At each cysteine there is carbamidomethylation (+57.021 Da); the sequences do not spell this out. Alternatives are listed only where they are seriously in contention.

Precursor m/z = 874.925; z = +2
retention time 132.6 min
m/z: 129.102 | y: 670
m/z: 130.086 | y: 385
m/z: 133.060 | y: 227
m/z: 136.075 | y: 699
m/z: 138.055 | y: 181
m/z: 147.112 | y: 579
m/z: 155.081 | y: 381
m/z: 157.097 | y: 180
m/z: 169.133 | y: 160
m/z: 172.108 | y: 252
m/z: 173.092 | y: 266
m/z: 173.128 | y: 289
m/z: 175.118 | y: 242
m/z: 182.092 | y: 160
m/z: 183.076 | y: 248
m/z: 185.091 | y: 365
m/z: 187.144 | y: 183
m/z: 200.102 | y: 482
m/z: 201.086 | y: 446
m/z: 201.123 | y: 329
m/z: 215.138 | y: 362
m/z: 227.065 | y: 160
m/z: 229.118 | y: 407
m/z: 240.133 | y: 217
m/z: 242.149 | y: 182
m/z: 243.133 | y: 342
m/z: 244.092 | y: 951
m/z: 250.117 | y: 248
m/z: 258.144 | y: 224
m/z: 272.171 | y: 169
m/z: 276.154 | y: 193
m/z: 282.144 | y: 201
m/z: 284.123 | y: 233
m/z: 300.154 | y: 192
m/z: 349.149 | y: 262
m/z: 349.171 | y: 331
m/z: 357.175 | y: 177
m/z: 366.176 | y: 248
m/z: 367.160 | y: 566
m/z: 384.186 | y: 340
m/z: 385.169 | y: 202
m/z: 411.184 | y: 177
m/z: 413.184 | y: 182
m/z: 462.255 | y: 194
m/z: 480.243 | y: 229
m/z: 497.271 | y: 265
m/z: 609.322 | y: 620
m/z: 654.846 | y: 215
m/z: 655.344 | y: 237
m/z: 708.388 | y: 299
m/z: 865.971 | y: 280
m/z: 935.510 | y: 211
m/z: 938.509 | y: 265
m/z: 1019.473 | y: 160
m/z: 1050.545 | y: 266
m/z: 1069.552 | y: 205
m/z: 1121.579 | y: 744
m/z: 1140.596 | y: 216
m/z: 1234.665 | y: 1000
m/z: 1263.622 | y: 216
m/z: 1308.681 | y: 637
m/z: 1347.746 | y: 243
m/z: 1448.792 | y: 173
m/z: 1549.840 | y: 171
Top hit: DQLEAEQYFTTLYK - high, 90%
Modifications: none
Chemical formula: C80H117N17O27
Intensity explained: 19%
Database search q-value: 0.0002
From protein: Rho-associated protein kinase 2 (ROCK2, A0A671WEK3)
Position in protein: 857-870
Organism: Sparus aurata
Interpreted peaks:
m/z: 129.102 | y: 670 | ion: y1-H2O
m/z: 130.086 | y: 385 | ion: y1-NH3
m/z: 133.060 | y: 227 | ion: unassigned
m/z: 136.075 | y: 699 | ion: Imm-Y
m/z: 138.055 | y: 181 | ion: unassigned
m/z: 147.112 | y: 579 | ion: y1
m/z: 155.081 | y: 381 | ion: unassigned
m/z: 157.097 | y: 180 | ion: unassigned
m/z: 169.133 | y: 160 | ion: unassigned
m/z: 172.108 | y: 252 | ion: unassigned
m/z: 173.092 | y: 266 | ion: unassigned
m/z: 173.128 | y: 289 | ion: unassigned
m/z: 175.118 | y: 242 | ion: unassigned
m/z: 182.092 | y: 160 | ion: unassigned
m/z: 183.076 | y: 248 | ion: unassigned
m/z: 185.091 | y: 365 | ion: unassigned
m/z: 187.144 | y: 183 | ion: unassigned
m/z: 200.102 | y: 482 | ion: unassigned
m/z: 201.086 | y: 446 | ion: unassigned
m/z: 201.123 | y: 329 | ion: unassigned
m/z: 215.138 | y: 362 | ion: unassigned
m/z: 227.065 | y: 160 | ion: b2-NH3
m/z: 229.118 | y: 407 | ion: unassigned
m/z: 240.133 | y: 217 | ion: unassigned
m/z: 242.149 | y: 182 | ion: unassigned
m/z: 243.133 | y: 342 | ion: unassigned
m/z: 244.092 | y: 951 | ion: b2
m/z: 250.117 | y: 248 | ion: unassigned
m/z: 258.144 | y: 224 | ion: unassigned
m/z: 272.171 | y: 169 | ion: unassigned
m/z: 276.154 | y: 193 | ion: unassigned
m/z: 282.144 | y: 201 | ion: unassigned
m/z: 284.123 | y: 233 | ion: unassigned
m/z: 300.154 | y: 192 | ion: unassigned
m/z: 349.149 | y: 262 | ion: unassigned
m/z: 349.171 | y: 331 | ion: unassigned
m/z: 357.175 | y: 177 | ion: b3
m/z: 366.176 | y: 248 | ion: unassigned
m/z: 367.160 | y: 566 | ion: unassigned
m/z: 384.186 | y: 340 | ion: unassigned
m/z: 385.169 | y: 202 | ion: unassigned
m/z: 411.184 | y: 177 | ion: unassigned
m/z: 413.184 | y: 182 | ion: unassigned
m/z: 462.255 | y: 194 | ion: unassigned
m/z: 480.243 | y: 229 | ion: unassigned
m/z: 497.271 | y: 265 | ion: unassigned
m/z: 609.322 | y: 620 | ion: unassigned
m/z: 654.846 | y: 215 | ion: unassigned
m/z: 655.344 | y: 237 | ion: unassigned
m/z: 708.388 | y: 299 | ion: unassigned
m/z: 865.971 | y: 280 | ion: unassigned
m/z: 935.510 | y: 211 | ion: unassigned
m/z: 938.509 | y: 265 | ion: unassigned
m/z: 1019.473 | y: 160 | ion: unassigned
m/z: 1050.545 | y: 266 | ion: unassigned
m/z: 1069.552 | y: 205 | ion: unassigned
m/z: 1121.579 | y: 744 | ion: unassigned
m/z: 1140.596 | y: 216 | ion: unassigned
m/z: 1234.665 | y: 1000 | ion: unassigned
m/z: 1263.622 | y: 216 | ion: y10
m/z: 1308.681 | y: 637 | ion: unassigned
m/z: 1347.746 | y: 243 | ion: unassigned
m/z: 1448.792 | y: 173 | ion: unassigned
m/z: 1549.840 | y: 171 | ion: unassigned

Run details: Sample organism: Sparus aurata. Peptides were generated by digestion with trypsin. MS/MS acquired on Q Exactive.